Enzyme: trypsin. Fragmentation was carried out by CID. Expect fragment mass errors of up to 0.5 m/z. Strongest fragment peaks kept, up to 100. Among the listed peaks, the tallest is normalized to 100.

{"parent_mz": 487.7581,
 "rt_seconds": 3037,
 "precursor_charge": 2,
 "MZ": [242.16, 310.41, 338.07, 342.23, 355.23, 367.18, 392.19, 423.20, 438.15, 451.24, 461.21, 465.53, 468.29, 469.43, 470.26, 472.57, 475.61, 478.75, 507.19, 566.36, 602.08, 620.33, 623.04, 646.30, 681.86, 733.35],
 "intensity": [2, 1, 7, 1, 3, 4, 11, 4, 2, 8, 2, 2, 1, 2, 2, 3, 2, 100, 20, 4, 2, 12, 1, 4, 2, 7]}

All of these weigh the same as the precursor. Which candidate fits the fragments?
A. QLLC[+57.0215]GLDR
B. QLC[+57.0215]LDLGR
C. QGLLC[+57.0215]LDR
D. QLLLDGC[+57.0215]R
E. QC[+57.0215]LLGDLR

QLLLDGC[+57.0215]R, choice D.

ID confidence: 0.99
Fragment annotation:
precursor-H2O^2	478.75
y4	507.19
y5	620.33
y3	392.19
b4-NH3	451.24
b3-NH3	338.07
y6	733.35
b5-NH3	566.36
y6^2	367.18
b3	355.23
b4	468.29